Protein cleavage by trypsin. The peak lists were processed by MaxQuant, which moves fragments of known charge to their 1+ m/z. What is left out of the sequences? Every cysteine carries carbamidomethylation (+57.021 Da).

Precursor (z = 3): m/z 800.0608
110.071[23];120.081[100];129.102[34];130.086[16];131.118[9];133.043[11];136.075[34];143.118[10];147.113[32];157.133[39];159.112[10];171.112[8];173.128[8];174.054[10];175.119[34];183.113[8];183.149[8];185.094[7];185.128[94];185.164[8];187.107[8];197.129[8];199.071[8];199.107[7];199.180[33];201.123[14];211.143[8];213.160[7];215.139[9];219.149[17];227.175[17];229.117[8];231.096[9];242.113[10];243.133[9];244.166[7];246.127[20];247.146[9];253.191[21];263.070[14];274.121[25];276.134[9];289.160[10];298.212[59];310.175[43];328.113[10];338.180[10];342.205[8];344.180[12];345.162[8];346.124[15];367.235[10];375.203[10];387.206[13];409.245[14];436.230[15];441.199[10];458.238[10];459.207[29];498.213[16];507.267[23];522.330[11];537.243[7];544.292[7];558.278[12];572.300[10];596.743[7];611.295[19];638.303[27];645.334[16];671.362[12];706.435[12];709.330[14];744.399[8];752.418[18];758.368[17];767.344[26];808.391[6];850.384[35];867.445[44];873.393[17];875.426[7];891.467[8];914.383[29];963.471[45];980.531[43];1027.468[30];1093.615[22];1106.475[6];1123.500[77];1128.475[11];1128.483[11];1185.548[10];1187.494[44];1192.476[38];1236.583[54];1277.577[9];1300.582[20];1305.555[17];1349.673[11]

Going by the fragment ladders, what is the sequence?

Precursor m/z 800.0608 at 3+ works out to 2397.161 Da neutral mass.

The y-ion series, read from the C-terminus, with a start of 19.018 (water plus a proton):
y1 147.113: +128.095 = K
y2 310.175: +163.062 = Y
y3 409.245: +99.070 = V
y4 522.330: +113.085 = L/I
y6 752.418: +230.088 = possibly E + T (order not shown)
y7 867.445: +115.027 = D
y8 980.531: +113.086 = L/I
y9 1093.615: +113.084 = L/I
MH+ exceeds the last y ion by 1304.55, corresponding to a gap, left open

b series | from N-terminus | start H+ (1.007):
b2 201.123: +200.116 = possibly L/I + S, or T + V (order not shown)
b3 338.180: +137.057 = H
b4 498.213: +160.033 = C(+57.02)
b5 611.295: +113.082 = L/I
b6 758.368: +147.073 = F
b7 873.393: +115.025 = D
b 1192.476: +319.083 = a gap, left open
b 1305.555: +113.079 = L/I

Putting the steps together: [200.116]HCLFD[319.083]LLLD[230.088]LVYK. This is not a full sequence. Read L as L or I.

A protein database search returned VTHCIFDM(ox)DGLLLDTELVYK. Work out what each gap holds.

VT accounts for the 200.116 gap (calc. 200.116).
M(ox)DG accounts for the 319.083 gap (calc. 319.084).
TE accounts for the 230.088 gap (calc. 230.090).
The peptide's calculated mass is 2397.160 Da.

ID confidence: 0.99
Ions assigned: 110.071 (Imm-H), 120.081 (Imm-F), 129.102 (y1-H2O), 130.086 (y1-NH3), 133.043 (Imm-C(cam)), 136.075 (Imm-Y), 147.113 (y1), 173.128 (a2), 183.113 (b2-H2O), 201.123 (b2), 310.175 (y2), 328.113 (internal-DTE-H2O), 338.180 (b3), 342.205 (internal-LLD), 344.180 (internal-TEL), 346.124 (internal-DTE), 409.245 (y3), 459.207 (internal-LDTE), 498.213 (b4), 522.330 (y4), 596.743 (b10²⁺), 611.295 (b5), 752.418 (y6), 758.368 (b6), 867.445 (y7), 873.393 (b7), 980.531 (y8), 1093.615 (y9), 1128.475 (b10-CH4SO), 1192.476 (b10), 1305.555 (b11)